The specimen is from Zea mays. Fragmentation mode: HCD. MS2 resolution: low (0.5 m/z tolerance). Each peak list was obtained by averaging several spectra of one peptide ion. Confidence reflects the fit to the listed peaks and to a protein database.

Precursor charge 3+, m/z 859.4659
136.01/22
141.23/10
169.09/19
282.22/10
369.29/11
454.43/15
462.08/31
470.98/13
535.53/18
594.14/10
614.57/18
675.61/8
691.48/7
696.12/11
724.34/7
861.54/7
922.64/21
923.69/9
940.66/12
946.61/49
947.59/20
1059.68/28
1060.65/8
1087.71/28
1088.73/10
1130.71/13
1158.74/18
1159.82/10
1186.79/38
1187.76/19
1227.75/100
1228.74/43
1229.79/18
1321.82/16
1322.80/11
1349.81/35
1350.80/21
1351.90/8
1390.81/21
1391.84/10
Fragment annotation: 691.48 -> y6; 946.61 -> y9 +SPA; 1059.68 -> y10 +L; 1130.71 -> y11 +A; 1227.75 -> y12 +P; 614.57 -> y12(2+); 1390.81 -> y13 +Y; 696.12 -> y13(2+); 454.43 -> b4; 940.66 -> b9; 470.98 -> b9(2+); 1087.71 -> b10 +F; 1186.79 -> b11 +V; 594.14 -> b11(2+); 1349.81 -> b12 +Y; 675.61 -> b12(2+); 724.34 -> b13(2+) +P; 922.64 -> b9-18; 462.08 -> b9-18(2+); 1158.74 -> a11; 923.69 -> b9-18 13C; 947.59 -> y9 13C; 1060.65 -> y10 13C; 1088.73 -> b10 13C; 1187.76 -> b11 13C; 1228.74 -> y12 13C; 1350.80 -> b12 13C; 1391.84 -> y13 13C
Call: RLIAPSSQSFVYPALSPATQSSLR
Posterior probability: 0.90
Theoretical neutral mass: 2575.3758 Da; Intensity explained: 80%; Order taken from the database: R1-A4, P5-S9, S16-A18, T19-R24